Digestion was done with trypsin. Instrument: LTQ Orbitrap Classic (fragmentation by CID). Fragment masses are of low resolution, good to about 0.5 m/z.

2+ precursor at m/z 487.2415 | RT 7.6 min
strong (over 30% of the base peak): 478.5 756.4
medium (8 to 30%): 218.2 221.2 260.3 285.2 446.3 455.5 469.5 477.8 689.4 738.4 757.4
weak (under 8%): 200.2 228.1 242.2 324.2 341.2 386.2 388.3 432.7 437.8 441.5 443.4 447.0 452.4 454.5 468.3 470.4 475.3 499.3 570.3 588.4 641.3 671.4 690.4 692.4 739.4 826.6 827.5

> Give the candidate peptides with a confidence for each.
M(ox)HTIAADAK [99%]

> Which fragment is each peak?
y(2)-H2O (200.2), y(2) (218.2), b(2) (285.2), y(5) (475.3), p-H2O^2+ (478.5), b(4) (499.3), y(6) (588.4), b(6) (641.3), y(7)-H2O (671.4), y(7) (689.4), y(7) iso1 (690.4), b(7)-H2O (738.4), b(7)-H2O iso1 (739.4), b(7) (756.4), b(7) iso1 (757.4), y(8) (826.6), b(8) (827.5)

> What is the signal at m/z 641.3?
The ion b(6) accounts for m/z 641.3: the first 6 residues (MHTIAA), charge 1+.

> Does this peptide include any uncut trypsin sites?
Missed cleavages: none.

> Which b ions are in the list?
b2, b4, b6, b7 and b8.

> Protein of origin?
YtxH domain-containing protein (DW011_11920, A0A415M0P2), residues 89 to 97 (other genes whose proteins hold it: 4).